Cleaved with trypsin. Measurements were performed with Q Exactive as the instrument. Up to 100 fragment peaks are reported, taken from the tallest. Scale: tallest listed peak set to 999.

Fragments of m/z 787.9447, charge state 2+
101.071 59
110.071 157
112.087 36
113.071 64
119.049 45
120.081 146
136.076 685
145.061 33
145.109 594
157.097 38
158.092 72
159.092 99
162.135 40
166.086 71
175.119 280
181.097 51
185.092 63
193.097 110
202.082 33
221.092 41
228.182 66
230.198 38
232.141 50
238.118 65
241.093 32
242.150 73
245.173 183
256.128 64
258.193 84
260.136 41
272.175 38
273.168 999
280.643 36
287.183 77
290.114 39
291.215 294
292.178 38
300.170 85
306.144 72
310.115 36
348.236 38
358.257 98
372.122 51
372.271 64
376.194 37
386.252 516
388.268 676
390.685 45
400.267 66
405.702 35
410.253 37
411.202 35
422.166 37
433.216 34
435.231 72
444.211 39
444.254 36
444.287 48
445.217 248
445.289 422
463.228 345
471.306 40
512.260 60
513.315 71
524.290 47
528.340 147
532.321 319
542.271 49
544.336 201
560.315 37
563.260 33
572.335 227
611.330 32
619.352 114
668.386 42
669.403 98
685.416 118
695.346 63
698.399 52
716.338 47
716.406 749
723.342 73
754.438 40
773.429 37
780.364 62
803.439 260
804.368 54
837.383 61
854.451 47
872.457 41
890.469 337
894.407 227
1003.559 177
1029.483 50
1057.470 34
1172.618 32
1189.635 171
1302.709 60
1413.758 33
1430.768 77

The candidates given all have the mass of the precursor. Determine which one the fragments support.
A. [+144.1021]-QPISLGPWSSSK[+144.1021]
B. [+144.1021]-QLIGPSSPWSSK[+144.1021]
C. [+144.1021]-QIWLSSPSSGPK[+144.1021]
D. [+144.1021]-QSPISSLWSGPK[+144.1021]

Which one? C, [+144.1021]-QIWLSSPSSGPK[+144.1021].

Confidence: 99%
Annotated peaks:
- Q immonium, 101.071
- internal-SG, 145.061
- cleaved tag, 145.109
- internal-SP-CO, 157.097
- W immonium, 159.092
- internal-SP, 185.092
- a1, 245.173
- internal-IW-CO, 272.175
- b1, 273.168
- y1, 291.215
- internal-IW, 300.170
- a2, 358.257
- b2, 386.252
- y2, 388.268
- y3, 445.289
- y4, 532.321
- a3, 544.336
- b3, 572.335
- y5, 619.352
- b4-NH3, 668.386
- b4, 685.416
- y6-H2O, 698.399
- y6, 716.406
- b5-H2O, 754.438
- y7, 803.439
- y8-H2O, 872.457
- y8, 890.469
- y9, 1003.559
- y10, 1189.635
- y11, 1302.709